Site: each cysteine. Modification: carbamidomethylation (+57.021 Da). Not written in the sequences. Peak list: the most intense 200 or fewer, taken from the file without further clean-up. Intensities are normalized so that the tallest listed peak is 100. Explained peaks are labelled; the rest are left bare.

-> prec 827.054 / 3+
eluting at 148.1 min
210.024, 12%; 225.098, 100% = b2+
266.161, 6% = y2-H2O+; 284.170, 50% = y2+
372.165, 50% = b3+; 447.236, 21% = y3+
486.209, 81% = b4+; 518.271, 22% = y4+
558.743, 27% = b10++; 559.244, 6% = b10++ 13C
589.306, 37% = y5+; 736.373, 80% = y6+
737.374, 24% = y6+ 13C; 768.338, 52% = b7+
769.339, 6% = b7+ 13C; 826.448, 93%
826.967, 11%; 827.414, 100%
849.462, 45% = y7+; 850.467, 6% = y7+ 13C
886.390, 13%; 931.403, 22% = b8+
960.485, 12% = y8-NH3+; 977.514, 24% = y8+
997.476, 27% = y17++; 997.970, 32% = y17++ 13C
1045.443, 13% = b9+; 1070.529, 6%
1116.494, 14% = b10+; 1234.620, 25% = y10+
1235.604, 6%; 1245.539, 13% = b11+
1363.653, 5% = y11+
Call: SHFNPGQYNAEEQQLFAAYHK - very strong, 99%
Modifications: none; Calculated mass: 2478.1353 Da; Bonds covered: 15 of 20; Protein match: OLD protein-like TOPRIM domain-containing protein (PP_3680, Q88GP0); Taxon: Pseudomonas putida

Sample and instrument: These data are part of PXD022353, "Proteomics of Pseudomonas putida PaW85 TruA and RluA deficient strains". Material from Pseudomonas putida KT2440 was analysed. Recorded for this sample: strain: PaW85 (KT2440 isogenic); material: whole cells; genotype: rluA deletion; medium: M9 glucose + casamino acids; time: mid-log phase. Digestion enzyme: trypsin. Mass spectrometer used: LTQ Orbitrap XL.